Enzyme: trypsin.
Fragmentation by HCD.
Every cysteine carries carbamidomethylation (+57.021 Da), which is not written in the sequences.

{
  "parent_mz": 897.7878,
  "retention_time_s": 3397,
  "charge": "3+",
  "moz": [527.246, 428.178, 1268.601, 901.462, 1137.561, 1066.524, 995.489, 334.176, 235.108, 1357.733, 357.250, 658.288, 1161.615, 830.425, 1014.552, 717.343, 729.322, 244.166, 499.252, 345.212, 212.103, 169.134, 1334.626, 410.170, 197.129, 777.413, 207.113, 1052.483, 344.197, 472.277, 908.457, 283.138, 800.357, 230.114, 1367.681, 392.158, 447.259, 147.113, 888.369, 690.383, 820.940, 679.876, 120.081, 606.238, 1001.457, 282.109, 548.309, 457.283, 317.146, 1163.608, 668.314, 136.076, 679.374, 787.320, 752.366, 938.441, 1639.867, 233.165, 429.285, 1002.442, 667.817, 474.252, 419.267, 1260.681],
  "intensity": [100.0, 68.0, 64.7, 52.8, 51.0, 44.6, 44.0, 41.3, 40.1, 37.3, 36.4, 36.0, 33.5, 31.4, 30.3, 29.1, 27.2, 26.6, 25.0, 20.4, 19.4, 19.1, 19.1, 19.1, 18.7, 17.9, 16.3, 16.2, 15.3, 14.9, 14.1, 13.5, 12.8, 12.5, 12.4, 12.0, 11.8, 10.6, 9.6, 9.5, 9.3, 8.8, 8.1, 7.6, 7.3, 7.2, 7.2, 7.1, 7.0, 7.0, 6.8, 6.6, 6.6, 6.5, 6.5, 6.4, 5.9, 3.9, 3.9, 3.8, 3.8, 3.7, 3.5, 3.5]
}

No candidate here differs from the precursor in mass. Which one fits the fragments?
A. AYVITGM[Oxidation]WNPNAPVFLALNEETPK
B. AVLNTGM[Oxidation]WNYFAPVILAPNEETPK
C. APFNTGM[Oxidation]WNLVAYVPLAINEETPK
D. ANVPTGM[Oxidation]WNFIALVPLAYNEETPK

Candidate A: AYVITGM[Oxidation]WNPNAPVFLALNEETPK.

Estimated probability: 99%
Peaks accounted for: 120.081 Imm-F | 136.076 Imm-Y | 147.113 y1 | 207.113 a2 | 235.108 b2 | 244.166 y2 | 283.138 int(PNA) | 334.176 b3 | 344.197 int(PVF) | 345.212 y3 | 419.267 a4 | 447.259 b4 | 457.283 int(PVFL) | 474.252 y4 | 548.309 b5 | 679.374 y12(2+) | 679.876 y12(2+)+i | 717.343 y6 | 752.366 b7 | 830.425 y7 | 901.462 y8 | 938.441 b8 | 1014.552 y9 | 1052.483 b9 | 1161.615 y10 | 1260.681 y11 | 1334.626 b12 | 1357.733 y12 | 1367.681 b13-CH4SO | 1639.867 y15